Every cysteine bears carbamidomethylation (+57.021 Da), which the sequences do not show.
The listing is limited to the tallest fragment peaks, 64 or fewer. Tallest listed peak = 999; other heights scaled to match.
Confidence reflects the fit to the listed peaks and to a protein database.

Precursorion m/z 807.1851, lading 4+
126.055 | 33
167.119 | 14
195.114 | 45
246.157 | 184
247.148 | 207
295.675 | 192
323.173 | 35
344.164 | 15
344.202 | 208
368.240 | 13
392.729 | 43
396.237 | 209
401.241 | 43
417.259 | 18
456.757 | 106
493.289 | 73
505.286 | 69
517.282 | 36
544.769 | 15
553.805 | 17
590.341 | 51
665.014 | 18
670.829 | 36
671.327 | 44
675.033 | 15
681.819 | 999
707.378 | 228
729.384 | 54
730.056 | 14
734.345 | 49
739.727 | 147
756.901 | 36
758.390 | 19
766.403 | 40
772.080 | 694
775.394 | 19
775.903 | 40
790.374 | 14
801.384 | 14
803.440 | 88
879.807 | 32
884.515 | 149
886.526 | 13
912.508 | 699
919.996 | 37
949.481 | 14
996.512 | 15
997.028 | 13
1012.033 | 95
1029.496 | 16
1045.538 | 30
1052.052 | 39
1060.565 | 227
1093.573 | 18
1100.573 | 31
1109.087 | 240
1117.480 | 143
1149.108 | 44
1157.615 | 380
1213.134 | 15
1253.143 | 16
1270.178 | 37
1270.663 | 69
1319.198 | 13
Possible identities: {"RAPAPPPPQPPPPSPLIPNRTEDKEENRK": "90%"}
Modifications: none
Chemical formula: C142H229N43O43
Mass error: +1.8 ppm
Share of listed intensity explained: 69%
Cleavages seen: 13 of 28
Protein: Protein cordon-bleu (COBL, O75128)
Residues: 334-362
Taxon: Homo sapiens
Observed mass: 3224.711 Da
Stretches of unproven order: R1-A4, P13-S14, P15-I17, P18-D23, K24-E26, N27-K29
Fragment ions: int PP-CO 167.119; int PP 195.114; b5^2 247.148; b6^2 295.675; int PPQ 323.173; b7^2 344.202; a4 368.240; b8^2 392.729; b4 396.237; y3 417.259; b9^2 456.757; b5 493.289; b10^2 505.286; int PPPPQ 517.282; b11^2 553.805; b6 590.341; y17^3 675.033; y18^3 707.378; y19^3 739.727; y12^2 758.390; y20^3 772.080; y6 803.440; a9 884.515; b9 912.508; y15^2 919.996; y17^2 1012.033; y8-H2O 1029.496; y18-NH3^2 1052.052; y18^2 1060.565; y19-NH3^2 1100.573; y19^2 1109.087; y20-NH3^2 1149.108; y20^2 1157.615; y21-NH3^2 1213.134; y22^2 1270.178

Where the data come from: Source species: Homo sapiens. For digestion, trypsin was used. How were the ions fragmented? By HCD.